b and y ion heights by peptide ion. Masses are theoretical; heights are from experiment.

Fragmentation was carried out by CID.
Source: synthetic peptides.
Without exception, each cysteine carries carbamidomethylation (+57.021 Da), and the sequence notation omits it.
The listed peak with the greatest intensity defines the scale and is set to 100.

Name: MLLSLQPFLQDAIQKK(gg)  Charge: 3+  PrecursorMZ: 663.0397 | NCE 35
(245.132, 14) b2
(261.156, 5) y1
(315.700, 2) y4++
(358.216, 7) b3
(389.251, 3) y2
(445.248, 4) b4
(472.762, 2) y7++
(517.309, 8) y3
(529.304, 3) y8++
(558.332, 6) b5
(602.838, 2) y9++
(630.393, 8) y4
(651.364, 49) y10++
(686.391, 8) b6
(701.430, 4) y5
(715.394, 11) y11++
(771.936, 25) y12++
(783.443, 1) b7
(815.452, 78) y13++
(816.457, 25) y6
(863.982, 11) b15++
(871.994, 100) y14++
(928.536, 23) y15++
(930.512, 3) b8
(944.516, 4) y7
(1043.596, 2) b9
(1057.600, 1) y8
(1301.721, 2) y10
(1357.718, 1) b12

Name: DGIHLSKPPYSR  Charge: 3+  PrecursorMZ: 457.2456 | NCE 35
(262.151, 6) y2
(286.140, 1) b3
(310.164, 100) y5++
(374.211, 5) y6++
(376.208, 6) b7++
(417.727, 10) y7++
(423.199, 8) b4
(425.214, 22) y3
(474.269, 26) y8++
(522.267, 45) y4
(536.283, 12) b5
(542.799, 38) y9++
(599.341, 2) y10++
(619.320, 33) y5
(623.315, 10) b6
(627.851, 3) y11++
(751.410, 17) b7
(834.447, 3) y7

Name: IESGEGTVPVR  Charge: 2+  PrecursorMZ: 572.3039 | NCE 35
(175.119, 3) y1
(243.134, 29) b2
(274.187, 2) y2
(330.166, 6) b3
(371.240, 69) y3
(387.187, 2) b4
(451.241, 11) y9++
(470.309, 16) y4
(515.762, 2) y10++
(516.230, 16) b5
(628.378, 34) y6
(674.299, 6) b7
(757.420, 5) y7
(773.368, 28) b8
(814.442, 12) y8
(901.474, 100) y9
(969.489, 3) b10
(1030.516, 3) y10

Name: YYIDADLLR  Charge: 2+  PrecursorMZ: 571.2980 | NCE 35
(288.203, 2) y2
(327.134, 42) b2
(401.287, 3) y3
(408.235, 2) y7++
(440.218, 9) b3
(489.766, 1) y8++
(516.314, 8) y4
(555.245, 6) b4
(587.351, 10) y5
(626.282, 3) b5
(702.378, 44) y6
(741.309, 2) b6
(815.462, 100) y7
(854.393, 2) b7
(967.477, 2) b8
(978.525, 3) y8